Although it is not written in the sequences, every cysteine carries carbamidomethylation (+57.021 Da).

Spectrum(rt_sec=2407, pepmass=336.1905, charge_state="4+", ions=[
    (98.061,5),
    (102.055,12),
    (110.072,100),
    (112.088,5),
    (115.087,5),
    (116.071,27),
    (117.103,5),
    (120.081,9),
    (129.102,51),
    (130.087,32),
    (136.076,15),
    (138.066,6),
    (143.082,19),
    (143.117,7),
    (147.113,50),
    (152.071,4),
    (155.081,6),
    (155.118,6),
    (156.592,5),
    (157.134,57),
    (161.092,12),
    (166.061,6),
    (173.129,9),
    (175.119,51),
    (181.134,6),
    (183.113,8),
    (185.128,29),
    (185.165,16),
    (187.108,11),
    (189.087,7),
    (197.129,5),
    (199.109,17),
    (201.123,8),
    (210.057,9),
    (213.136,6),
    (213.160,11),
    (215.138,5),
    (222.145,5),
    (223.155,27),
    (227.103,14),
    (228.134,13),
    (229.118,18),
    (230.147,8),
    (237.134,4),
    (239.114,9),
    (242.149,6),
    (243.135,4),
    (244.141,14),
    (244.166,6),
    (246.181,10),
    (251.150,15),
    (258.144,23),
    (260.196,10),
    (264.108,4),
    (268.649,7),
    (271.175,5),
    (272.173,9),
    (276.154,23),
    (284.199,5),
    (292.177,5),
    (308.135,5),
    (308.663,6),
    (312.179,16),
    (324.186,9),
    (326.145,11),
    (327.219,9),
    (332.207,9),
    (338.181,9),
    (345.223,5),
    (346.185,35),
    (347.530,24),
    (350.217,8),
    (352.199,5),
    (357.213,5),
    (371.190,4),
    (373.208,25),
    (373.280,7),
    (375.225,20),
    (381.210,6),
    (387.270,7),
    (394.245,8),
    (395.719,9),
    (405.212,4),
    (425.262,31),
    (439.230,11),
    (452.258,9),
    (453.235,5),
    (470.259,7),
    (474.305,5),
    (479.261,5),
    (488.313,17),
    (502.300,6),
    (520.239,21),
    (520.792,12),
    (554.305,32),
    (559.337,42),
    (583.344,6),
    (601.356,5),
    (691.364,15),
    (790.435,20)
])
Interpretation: ISTHIVHELHR, probability 99%
PTMs: none
Formula: C59H96N20O16
Calculated mass: 1340.7313 Da
Share of listed intensity explained: 34%
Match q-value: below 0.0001
Source protein: 3-ketoacyl-CoA thiolase, mitochondrial (acaa-2, O45552)
Organism: Caenorhabditis elegans
Order taken from the database: I1-S2
Assigned peaks: 102.055 imm. E | 110.072 imm. H | 112.088 imm. R-NH3 | 156.592 y2++ | 173.129 a2 | 175.119 y1 | 183.113 b2-H2O | 201.123 b2 | 213.136 y3++ | 268.649 y4-H2O++ | 308.135 internal-STH-H2O | 312.179 y2 | 326.145 internal-STH | 346.185 y5++ | 347.530 y8+++ | 350.217 internal-HIV | 352.199 internal-THI | 381.210 y9+++ | 395.719 y6++ | 425.262 y3 | 439.230 b4 | 452.258 y7++ | 479.261 internal-IVHE | 520.792 y8++ | 554.305 y4 | 691.364 y5 | 790.435 y6

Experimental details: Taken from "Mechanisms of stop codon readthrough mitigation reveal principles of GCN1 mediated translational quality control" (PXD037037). Species listed for the study: Caenorhabditis elegans and Homo sapiens. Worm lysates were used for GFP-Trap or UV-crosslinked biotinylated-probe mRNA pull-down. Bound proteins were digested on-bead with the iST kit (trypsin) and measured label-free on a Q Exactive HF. Protease used: trypsin. Precursors were fragmented using HCD; instrument: Q Exactive HF.